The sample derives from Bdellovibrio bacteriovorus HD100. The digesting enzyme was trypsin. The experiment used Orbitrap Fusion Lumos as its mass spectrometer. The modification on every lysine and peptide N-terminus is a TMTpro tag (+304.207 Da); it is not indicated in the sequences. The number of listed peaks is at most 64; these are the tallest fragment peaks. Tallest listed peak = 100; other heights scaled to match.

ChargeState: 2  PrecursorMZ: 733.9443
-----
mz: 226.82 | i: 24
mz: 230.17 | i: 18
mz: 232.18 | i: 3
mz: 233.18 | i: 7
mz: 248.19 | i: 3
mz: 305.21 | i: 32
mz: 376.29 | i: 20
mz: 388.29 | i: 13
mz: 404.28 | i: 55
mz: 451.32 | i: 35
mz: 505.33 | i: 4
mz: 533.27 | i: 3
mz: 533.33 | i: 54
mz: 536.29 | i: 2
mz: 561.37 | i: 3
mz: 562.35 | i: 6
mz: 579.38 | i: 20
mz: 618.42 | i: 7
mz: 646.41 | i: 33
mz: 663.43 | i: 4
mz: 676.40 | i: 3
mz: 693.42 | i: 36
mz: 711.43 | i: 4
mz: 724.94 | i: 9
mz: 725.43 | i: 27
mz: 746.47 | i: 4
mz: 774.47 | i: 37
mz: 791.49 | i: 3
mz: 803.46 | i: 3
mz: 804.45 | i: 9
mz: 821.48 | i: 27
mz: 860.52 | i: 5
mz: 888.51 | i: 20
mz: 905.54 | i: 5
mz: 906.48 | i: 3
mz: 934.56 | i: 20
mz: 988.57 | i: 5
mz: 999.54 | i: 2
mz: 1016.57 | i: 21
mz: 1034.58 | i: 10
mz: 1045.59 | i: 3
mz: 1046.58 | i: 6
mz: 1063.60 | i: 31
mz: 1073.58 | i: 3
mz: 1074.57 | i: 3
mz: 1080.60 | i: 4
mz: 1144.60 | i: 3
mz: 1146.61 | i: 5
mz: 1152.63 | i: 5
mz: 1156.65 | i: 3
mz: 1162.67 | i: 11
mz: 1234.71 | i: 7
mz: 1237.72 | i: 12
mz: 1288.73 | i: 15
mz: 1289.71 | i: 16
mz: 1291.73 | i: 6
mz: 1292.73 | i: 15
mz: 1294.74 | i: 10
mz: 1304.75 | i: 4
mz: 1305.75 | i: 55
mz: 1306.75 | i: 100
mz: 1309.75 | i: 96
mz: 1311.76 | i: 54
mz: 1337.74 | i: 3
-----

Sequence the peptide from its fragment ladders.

The precursor ion at m/z 733.9443 carries charge 2+, so its neutral mass is 1465.874 Da.

y ions, from the C-terminus, starting at water plus a proton (19.018):
y1 451.32: +432.30 = K(+304.21)
y2 579.38: +128.06 = Q
y3 693.42: +114.04 = N
y4 821.48: +128.06 = Q
y5 934.56: +113.08 = L/I
y6 1063.60: +129.04 = E
The last y ion falls 403.28 short of MH+, which corresponds to V with the terminal +304.21

b ions, from the N-terminus, starting at a proton (1.007):
b1 404.28: +403.27 = V with the terminal +304.21
b2 533.33: +129.05 = E
b3 646.41: +113.08 = L/I
b4 774.47: +128.06 = Q
b5 888.51: +114.04 = N
b6 1016.57: +128.06 = Q
From the final b ion to the whole peptide (MH+ minus water): 432.30 = K(+304.21)

Calculated mass 1465.875 Da; matched peptide VELQNQK. Note that the steps do not separate L from I.

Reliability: near certain
Peak assignments: 305.21 is tag ion, 376.29 is a(1), 404.28 is b(1), 451.32 is y(1), 505.33 is a(2), 533.33 is b(2), 561.37 is y(2)-H2O, 562.35 is y(2)-NH3, 579.38 is y(2), 618.42 is a(3), 646.41 is b(3), 676.40 is y(3)-NH3, 693.42 is y(3), 724.94 is parent-H2O²⁺, 725.43 is parent-NH3²⁺, 746.47 is a(4), 774.47 is b(4), 803.46 is y(4)-H2O, 804.45 is y(4)-NH3, 821.48 is y(4), 860.52 is a(5), 888.51 is b(5), 934.56 is y(5), 988.57 is a(6), 999.54 is b(6)-NH3, 1016.57 is b(6), 1045.59 is y(6)-H2O, 1046.58 is y(6)-NH3, 1063.60 is y(6)